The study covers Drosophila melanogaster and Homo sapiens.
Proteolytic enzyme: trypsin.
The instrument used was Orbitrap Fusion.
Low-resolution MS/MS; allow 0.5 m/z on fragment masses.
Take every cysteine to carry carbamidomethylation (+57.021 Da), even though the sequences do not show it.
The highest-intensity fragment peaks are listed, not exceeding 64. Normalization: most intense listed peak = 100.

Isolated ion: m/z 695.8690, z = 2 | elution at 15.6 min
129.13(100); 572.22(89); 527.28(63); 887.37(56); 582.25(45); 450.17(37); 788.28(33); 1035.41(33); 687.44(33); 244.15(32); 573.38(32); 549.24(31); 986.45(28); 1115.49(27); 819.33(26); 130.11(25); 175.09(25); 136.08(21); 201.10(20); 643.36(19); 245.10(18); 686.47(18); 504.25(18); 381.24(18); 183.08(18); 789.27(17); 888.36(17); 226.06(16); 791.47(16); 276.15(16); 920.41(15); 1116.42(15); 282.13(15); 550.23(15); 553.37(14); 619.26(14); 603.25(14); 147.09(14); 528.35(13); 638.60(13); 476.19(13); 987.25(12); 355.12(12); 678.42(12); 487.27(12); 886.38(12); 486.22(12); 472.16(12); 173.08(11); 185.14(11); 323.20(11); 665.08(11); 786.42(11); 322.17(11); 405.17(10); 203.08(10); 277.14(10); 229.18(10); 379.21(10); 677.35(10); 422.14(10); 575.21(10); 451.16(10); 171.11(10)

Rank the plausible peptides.
#1 KFEVVTDPTAQR - 99%

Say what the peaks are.
y1	175.09
b2	276.15
b3	405.17
a4	476.19
b4-H2O	486.22
b4-NH3	487.27
b4	504.25
y5	572.22
y5 isotope	573.38
a5	575.21
b5	603.25
y7	788.28
y7 isotope	789.27
b7	819.33
y8	887.37
y8 isotope	888.36
y9	986.45
y9 isotope	987.25
y10	1115.49
y10 isotope	1116.42

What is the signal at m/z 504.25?
The annotation at m/z 504.25 is b4, which stands for the first 4 residues (KFEV), charge 1+.